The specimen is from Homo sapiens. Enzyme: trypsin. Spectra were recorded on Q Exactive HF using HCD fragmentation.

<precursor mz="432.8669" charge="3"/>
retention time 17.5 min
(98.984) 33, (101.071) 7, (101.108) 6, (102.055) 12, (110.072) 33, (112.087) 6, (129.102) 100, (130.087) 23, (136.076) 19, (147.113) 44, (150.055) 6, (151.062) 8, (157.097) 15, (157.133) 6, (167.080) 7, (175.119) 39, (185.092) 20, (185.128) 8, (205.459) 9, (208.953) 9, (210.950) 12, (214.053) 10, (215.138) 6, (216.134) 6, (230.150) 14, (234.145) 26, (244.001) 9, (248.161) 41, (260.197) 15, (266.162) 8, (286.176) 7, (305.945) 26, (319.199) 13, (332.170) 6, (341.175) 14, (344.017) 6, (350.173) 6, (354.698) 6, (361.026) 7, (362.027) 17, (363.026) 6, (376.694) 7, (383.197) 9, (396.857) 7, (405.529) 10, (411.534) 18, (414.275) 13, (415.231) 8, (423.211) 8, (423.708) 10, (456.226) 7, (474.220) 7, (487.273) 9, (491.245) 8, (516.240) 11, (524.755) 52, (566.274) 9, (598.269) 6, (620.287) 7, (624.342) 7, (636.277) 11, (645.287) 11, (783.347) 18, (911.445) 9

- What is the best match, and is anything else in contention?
  - TM(+15.99)HKYEQESK (almost certain)

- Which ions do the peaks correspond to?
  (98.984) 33 ?, (101.071) 7 immonium Q, (101.108) 6 immonium K, (102.055) 12 immonium E, (110.072) 33 immonium H, (112.087) 6 ?, (129.102) 100 y1-H2O, (130.087) 23 y1-NH3, (136.076) 19 immonium Y, (147.113) 44 y1, (150.055) 6 ?, (151.062) 8 ?, (157.097) 15 ?, (157.133) 6 ?, (167.080) 7 ?, (175.119) 39 ?, (185.092) 20 b2-CH4SO, (185.128) 8 ?, (205.459) 9 ?, (208.953) 9 ?, (210.950) 12 ?, (214.053) 10 ?, (215.138) 6 ?, (216.134) 6 y2-H2O, (230.150) 14 ?, (234.145) 26 y2, (244.001) 9 ?, (248.161) 41 ?, (260.197) 15 ?, (266.162) 8 ?, (286.176) 7 ?, (305.945) 26 ?, (319.199) 13 ?, (332.170) 6 ?, (341.175) 14 ?, (344.017) 6 ?, (350.173) 6 y8+++, (354.698) 6 ?, (361.026) 7 ?, (362.027) 17 ?, (363.026) 6 ?, (376.694) 7 ?, (383.197) 9 ?, (396.857) 7 ?, (405.529) 10 ?, (411.534) 18 p-CH4SO+++, (414.275) 13 ?, (415.231) 8 ?, (423.211) 8 ?, (423.708) 10 ?, (456.226) 7 y7++, (474.220) 7 y4-NH3, (487.273) 9 ?, (491.245) 8 y4, (516.240) 11 y8-NH3++, (524.755) 52 y8++, (566.274) 9 y9-CH4SO++, (598.269) 6 y9++, (620.287) 7 y5, (624.342) 7 ?, (636.277) 11 ?, (645.287) 11 ?, (783.347) 18 y6, (911.445) 9 y7